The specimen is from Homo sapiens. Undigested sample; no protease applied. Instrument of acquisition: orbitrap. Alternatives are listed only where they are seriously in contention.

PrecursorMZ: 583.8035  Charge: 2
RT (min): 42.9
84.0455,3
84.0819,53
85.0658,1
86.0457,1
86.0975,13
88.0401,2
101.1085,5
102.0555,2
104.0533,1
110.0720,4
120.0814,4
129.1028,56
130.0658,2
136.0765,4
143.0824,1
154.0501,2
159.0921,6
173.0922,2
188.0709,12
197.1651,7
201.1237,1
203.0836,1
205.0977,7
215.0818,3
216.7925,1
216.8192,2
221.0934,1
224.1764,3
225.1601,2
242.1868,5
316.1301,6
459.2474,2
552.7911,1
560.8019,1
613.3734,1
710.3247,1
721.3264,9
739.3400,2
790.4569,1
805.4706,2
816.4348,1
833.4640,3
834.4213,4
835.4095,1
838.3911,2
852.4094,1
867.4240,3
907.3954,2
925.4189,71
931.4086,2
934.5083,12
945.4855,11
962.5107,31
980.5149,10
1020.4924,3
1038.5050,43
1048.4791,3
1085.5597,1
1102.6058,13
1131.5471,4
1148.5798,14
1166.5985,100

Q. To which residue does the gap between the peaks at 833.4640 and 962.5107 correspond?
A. The two peaks differ by 129.0467; this matches glutamate (E), residue mass 129.0426.

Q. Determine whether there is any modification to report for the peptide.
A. No, none.

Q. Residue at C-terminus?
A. Tryptophan (W)

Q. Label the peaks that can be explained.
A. precursor at 1166.5985; y7 at 925.4189; imm. K-17 at 84.0819; y8 at 1038.5050; b8 at 962.5107; imm. L/I at 86.0975; a8 at 934.5083; b8-17 at 945.4855; y1 at 205.0977; imm. W at 159.0921; y2-18 at 316.1301; b2 at 242.1868; a1 at 101.1085; imm. Y at 136.0765; b7 at 833.4640; b2-18 at 224.1764; imm. E-18 at 84.0455; y8-18 at 1020.4924; imm. E at 102.0555; a7 at 805.4706; y6 at 838.3911; b2-17 at 225.1601; y5 at 710.3247; b7-17 at 816.4348; b5 at 613.3734

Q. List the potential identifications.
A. KLSQRGYEW
Probability: 99%

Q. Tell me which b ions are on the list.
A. b2, b5, b7 and b8.

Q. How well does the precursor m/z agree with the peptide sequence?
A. The m/z calculates to 583.8013, so the error is +3.8 ppm.

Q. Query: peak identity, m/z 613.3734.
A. mz=613.3734; ion=b5; description=the first 5 residues (KLSQR), charge 1+